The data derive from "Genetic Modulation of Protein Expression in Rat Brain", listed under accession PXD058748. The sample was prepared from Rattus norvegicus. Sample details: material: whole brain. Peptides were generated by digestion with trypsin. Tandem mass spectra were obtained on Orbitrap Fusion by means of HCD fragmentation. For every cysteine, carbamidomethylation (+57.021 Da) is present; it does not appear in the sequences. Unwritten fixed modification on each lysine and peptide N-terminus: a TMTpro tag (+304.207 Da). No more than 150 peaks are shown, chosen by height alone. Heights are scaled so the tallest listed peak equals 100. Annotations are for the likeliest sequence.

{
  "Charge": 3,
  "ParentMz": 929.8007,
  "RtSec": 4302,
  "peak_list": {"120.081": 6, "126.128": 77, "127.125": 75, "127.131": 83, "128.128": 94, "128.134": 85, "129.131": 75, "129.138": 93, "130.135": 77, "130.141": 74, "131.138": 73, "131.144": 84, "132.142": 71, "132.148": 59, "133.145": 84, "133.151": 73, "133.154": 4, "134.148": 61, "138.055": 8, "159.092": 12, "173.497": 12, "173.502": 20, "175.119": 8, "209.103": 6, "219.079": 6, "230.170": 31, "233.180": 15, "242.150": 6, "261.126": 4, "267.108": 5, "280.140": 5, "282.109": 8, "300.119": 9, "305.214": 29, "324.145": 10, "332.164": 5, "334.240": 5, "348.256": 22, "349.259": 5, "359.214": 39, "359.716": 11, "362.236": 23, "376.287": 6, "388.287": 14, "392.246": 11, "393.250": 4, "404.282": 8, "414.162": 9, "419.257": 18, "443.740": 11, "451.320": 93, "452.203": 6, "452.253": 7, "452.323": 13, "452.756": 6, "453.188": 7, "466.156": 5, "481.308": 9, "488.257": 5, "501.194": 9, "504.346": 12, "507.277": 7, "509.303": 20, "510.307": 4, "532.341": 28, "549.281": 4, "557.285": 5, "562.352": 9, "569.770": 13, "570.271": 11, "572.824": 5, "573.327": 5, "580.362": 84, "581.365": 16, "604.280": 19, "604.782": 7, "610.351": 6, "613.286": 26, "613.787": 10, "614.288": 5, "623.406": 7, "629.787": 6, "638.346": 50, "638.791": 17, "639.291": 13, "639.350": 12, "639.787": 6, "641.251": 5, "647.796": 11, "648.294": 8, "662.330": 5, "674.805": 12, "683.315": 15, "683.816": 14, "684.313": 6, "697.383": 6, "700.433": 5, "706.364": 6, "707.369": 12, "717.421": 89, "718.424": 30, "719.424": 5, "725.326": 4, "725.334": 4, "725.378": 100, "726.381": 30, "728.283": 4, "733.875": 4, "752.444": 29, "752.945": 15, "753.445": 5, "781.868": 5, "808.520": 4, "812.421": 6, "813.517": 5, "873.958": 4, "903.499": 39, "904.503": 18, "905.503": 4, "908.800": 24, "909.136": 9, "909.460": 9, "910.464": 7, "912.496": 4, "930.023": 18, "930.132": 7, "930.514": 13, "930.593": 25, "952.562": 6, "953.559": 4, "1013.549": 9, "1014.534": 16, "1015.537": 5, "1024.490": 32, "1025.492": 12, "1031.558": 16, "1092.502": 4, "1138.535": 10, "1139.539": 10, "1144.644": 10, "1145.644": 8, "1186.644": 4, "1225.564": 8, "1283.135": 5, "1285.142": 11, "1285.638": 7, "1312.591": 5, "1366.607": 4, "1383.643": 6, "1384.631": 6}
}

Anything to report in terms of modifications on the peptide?
Yes. To be listed: oxidation on M12.

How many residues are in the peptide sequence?
19 amino acid residues.

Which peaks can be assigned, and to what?
- 451.32: y1
- 580.36: y2
- 717.42: y3
- 359.21: y3^2
- 903.50: y4
- 452.25: y4^2
- 1031.56: y5
- 1144.64: y6
- 572.82: y6^2
- 362.24: b1
- 509.30: b2
- 638.35: b3
- 725.38: b4
- 1024.49: b7
- 1138.54: b8
- 1225.56: b9
- 1312.59: b10
- 1383.64: b11
- 562.35: y2-H2O
- 443.74: y4-NH3^2
- 1013.55: y5-H2O
- 1014.53: y5-NH3
- 507.28: y5-H2O^2
- 707.37: b4-H2O
- 1366.61: b11-NH3
- 334.24: a1
- 481.31: a2
- 610.35: a3
- 697.38: a4
- 219.08: AM[+15.9949] internal
- 242.15: LQ internal
- 261.13: M[+15.9949]L internal
- 267.11: HE internal
- 282.11: PSD-H2O internal
- 300.12: PSD internal
- 324.15: WH internal
- 332.16: AM[+15.9949]L internal
- 414.16: PSDN internal
- 452.20: QWH internal
- 453.19: WHE internal
- 501.19: PSDNS internal
- 120.08: immonium F
- 159.09: immonium W
- 305.21: cleaved tag
- 126.13: reporter ion
- 127.13: reporter ion
- 127.13: reporter ion
- 128.13: reporter ion
- 128.13: reporter ion
- 129.13: reporter ion
- 129.14: reporter ion
- 130.14: reporter ion
- 130.14: reporter ion
- 131.14: reporter ion
- 131.14: reporter ion
- 132.14: reporter ion
- 132.15: reporter ion
- 133.15: reporter ion
- 133.15: reporter ion
- 133.15: reporter ion
- 134.15: reporter ion
- 359.72: y3^2+i
- 452.32: y1+i
- 452.76: y4^2+i
- 510.31: b2+i
- 573.33: y6^2+i
- 581.37: y2+i
- 639.35: b3+i
- 718.42: y3+i
- 719.42: y3+2i
- 726.38: b4+i
- 904.50: y4+i
- 905.50: y4+2i
- 1015.54: y5-NH3+i
- 1025.49: b7+i
- 1139.54: b8+i
- 1145.64: y6+i

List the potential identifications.
* GFESPSDNSSAM[+15.9949]LLQWHEK (99%)

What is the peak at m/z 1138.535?
At m/z 1138.535: b8, corresponding to the first 8 residues (GFESPSDN), charge 1+.